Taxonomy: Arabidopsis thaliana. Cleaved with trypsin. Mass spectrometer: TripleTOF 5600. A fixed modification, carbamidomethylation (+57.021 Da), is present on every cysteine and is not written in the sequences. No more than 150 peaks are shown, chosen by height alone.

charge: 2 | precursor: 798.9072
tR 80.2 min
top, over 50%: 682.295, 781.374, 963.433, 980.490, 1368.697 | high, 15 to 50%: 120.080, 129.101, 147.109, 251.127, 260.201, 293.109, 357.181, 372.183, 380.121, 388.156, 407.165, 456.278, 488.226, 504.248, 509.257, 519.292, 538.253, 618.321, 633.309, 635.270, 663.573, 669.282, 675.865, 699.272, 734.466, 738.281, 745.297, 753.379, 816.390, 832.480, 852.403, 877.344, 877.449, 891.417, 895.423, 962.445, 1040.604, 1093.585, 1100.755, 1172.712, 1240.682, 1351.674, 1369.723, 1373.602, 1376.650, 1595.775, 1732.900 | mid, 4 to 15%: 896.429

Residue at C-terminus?
Lysine, i.e. K.

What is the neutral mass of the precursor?
1595.800 Da, obtained as 2 × (m/z − 1.00728).

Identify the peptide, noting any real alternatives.
VEQFIQAVGSFEDK
Confidence: confident

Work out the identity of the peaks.
120.080  Imm-F
357.181  b3
504.248  b4
538.253  y4
682.295  y6
781.374  y7
852.403  y8
962.445  y9-H2O
963.433  y9-NH3
980.490  y9
1351.674  y12-NH3
1368.697  y12

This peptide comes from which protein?
5'-3' exoribonuclease 3 (XRN3, Q9FQ03), residues 390 to 403; number of other genes with the same peptide: 3.

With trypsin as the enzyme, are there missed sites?
None present.

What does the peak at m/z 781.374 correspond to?
m/z 781.374 is due to y7, that is, the last 7 residues (VGSFEDK), charge 1+.